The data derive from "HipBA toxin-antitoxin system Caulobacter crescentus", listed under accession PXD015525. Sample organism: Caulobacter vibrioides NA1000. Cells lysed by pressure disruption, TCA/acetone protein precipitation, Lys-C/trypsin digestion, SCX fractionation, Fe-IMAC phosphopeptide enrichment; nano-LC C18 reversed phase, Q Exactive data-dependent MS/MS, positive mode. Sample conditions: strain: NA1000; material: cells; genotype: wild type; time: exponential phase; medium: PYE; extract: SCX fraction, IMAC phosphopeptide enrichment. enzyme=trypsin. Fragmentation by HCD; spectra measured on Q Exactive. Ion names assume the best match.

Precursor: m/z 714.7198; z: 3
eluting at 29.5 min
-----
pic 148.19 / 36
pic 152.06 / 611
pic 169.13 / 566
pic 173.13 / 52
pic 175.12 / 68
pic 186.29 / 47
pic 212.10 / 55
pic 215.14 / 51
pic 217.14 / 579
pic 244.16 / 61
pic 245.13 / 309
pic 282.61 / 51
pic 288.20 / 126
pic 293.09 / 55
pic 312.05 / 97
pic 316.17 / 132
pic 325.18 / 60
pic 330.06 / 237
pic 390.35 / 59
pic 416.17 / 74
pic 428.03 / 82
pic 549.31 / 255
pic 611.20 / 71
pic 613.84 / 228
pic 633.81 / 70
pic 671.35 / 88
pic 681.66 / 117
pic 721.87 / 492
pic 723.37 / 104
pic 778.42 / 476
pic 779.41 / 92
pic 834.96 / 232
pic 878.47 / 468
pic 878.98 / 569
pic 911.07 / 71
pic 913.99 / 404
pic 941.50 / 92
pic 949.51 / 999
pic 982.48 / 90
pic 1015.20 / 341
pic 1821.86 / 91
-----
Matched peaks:
- y1, 175.12
- y9 2+, 549.31
- y10 2+, 613.84
- y11 2+, 671.35
- y12 2+, 721.87
- y13 2+, 778.42
- y14 2+, 834.96
- y15 2+, 878.47
- y16 2+, 913.99
- y17 2+, 949.51
- b2, 245.13
- b3, 316.17
- a2, 217.14
- internal-LT, 215.14
- y15 2+ iso1, 878.98
Best match: LMAASLLTDEPLRLTNMPR (0.99)
Formula: C92H160N26O28S2; Calculated monoisotopic mass: 2141.1337 Da; Mass error: +1.8 ppm; Explained intensity: 61%; Bond coverage: 10 of 18; Protein's organism: Caulobacter vibrioides; Order not shown by the fragments: L1-M2, P11-P18